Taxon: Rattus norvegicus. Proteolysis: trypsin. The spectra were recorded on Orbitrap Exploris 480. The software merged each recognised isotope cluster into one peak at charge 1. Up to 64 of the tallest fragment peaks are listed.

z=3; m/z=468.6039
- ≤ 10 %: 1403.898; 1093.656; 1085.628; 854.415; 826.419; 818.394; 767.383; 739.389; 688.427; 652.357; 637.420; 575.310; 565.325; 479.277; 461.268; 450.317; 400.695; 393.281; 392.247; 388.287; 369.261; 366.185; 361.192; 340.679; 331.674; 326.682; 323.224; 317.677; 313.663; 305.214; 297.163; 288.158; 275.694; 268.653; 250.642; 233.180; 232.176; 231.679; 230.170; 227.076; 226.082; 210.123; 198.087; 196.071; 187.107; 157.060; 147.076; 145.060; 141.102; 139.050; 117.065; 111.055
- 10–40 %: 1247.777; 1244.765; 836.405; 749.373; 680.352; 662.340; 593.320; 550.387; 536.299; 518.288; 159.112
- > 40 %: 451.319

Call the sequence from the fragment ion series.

The precursor sits at m/z 468.6039 with charge 3+, so the neutral mass is 1402.790 Da.

The y-ion series, read from the C-terminus, with a start of 19.018 (water plus a proton):
y1 451.319: +432.301 = K(+304.21)
y2 550.387: +99.068 = V
y3 637.420: +87.033 = S
Delta (MH+ - last y): 766.38 = a gap of unknown composition

b ions read from the N-terminal end; the starting point is a proton (1.007):
b1 392.247: +391.240 = S with the terminal +304.21
b2 479.277: +87.030 = S
b3 536.299: +57.022 = G
b4 593.320: +57.021 = G
b5 680.352: +87.032 = S
b6 767.383: +87.031 = S
b7 854.415: +87.032 = S
Final b -> MH+ less water: 531.37 = possibly K(+304.21) + V

The match is the peptide [TMTpro]-SSGGSSSVK[TMTpro]. Its calculated mass is 1402.791 Da.

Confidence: 0.99
Fragment annotation: 117.07 (internal-SG-CO), 145.06 (internal-SG), 159.11 (internal-SV-CO), 187.11 (internal-SV), 275.69 (y2(2+)), 305.21 (cleaved tag), 392.25 (b1), 451.32 (y1), 461.27 (b2-H2O), 479.28 (b2), 518.29 (b3-H2O), 536.30 (b3), 550.39 (y2), 565.33 (a4), 575.31 (b4-H2O), 593.32 (b4), 637.42 (y3), 652.36 (a5), 662.34 (b5-H2O), 680.35 (b5), 739.39 (a6), 749.37 (b6-H2O), 767.38 (b6), 826.42 (a7), 836.41 (b7-H2O), 854.42 (b7)